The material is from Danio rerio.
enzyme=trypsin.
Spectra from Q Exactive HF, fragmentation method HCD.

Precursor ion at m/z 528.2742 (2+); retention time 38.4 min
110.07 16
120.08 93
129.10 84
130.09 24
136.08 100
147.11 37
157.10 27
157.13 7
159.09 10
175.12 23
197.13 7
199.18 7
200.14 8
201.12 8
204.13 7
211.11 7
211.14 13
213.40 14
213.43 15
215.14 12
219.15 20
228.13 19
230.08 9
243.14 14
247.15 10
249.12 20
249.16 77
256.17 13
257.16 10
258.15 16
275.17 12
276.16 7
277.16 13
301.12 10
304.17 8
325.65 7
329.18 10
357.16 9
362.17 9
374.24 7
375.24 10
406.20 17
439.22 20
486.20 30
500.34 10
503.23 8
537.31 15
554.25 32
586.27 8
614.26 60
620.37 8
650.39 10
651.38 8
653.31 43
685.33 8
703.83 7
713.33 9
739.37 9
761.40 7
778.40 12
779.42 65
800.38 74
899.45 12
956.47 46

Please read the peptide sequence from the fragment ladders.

Precursor: m/z 528.2742; charge: 2+; neutral mass: 1054.534 Da.

In the y series, reading runs from the C-terminus and begins at water plus a proton (19.018):
y1 147.11: +128.09 = K
y2 276.16: +129.05 = E
y3 439.22: +163.06 = Y
y4 554.25: +115.03 = D
y5 653.31: +99.06 = V
y6 800.38: +147.07 = F
y7 899.45: +99.07 = V
y8 956.47: +57.02 = G
MH+ exceeds the last y ion by 99.07, corresponding to V

b series, read from the N-terminus, starting from a proton (1.007):
b? 157.10: +156.09 = a mass that would fit R, or G + V
b? 256.17: +99.07 = V

Peptide match VGVFVDYEK; calc. mass 1054.534 Da.

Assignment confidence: near certain
Assignments: 120.08 is F immonium, 129.10 is a2, 130.09 is y1-NH3, 136.08 is Y immonium, 147.11 is y1, 157.10 is b2, 219.15 is int VF-CO, 247.15 is int VF, 256.17 is b3, 258.15 is y2-H2O, 276.16 is y2, 304.17 is int GVF, 362.17 is int FVD, 439.22 is y3, 554.25 is y4, 653.31 is y5, 800.38 is y6, 899.45 is y7, 956.47 is y8
Probable second peptide in the scan: YIEIYVQK/2 at m/z 528.29, with 275.17 is y2, 277.16 is b2, 374.24 is y3, 406.20 is b3, 537.31 is y4, 650.39 is y5